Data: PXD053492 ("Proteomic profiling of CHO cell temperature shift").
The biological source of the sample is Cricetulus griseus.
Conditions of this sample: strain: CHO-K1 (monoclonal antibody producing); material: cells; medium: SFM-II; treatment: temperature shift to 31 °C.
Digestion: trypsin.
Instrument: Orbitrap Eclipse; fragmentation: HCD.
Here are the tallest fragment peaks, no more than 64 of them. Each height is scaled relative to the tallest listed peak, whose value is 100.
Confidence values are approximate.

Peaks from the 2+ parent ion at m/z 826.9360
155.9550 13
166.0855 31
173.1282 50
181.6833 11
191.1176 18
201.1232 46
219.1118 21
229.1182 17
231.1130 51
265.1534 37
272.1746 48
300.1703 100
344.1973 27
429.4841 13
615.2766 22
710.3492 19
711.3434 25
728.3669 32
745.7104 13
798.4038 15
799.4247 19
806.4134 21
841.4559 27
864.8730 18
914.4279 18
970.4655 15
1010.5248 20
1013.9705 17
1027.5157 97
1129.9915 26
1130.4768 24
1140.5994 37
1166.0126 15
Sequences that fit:
1. IWISNGGIADIFTVF (prob. 99%)
PTMs: none
Formula: C80H117N17O21
Precursor mass error: -2.1 ppm
Bond coverage: 7 of 14
Protein: Very long-chain specific acyl-CoA dehydrogenase, mitochondrial (Acadvl, G3GYA2)
Protein positions: 245-259
Species: Cricetulus griseus
Specificity: one end was not made by the enzyme
Ion assignments:
166.0855 → y1+
265.1534 → y2+
300.1703 → b2+
728.3669 → b7+
841.4559 → b8+
1027.5157 → b10+
1140.5994 → b11+
711.3434 → b7-NH3+
272.1746 → a2+
173.1282 → internal IS-CO
201.1232 → internal IS
229.1182 → internal DI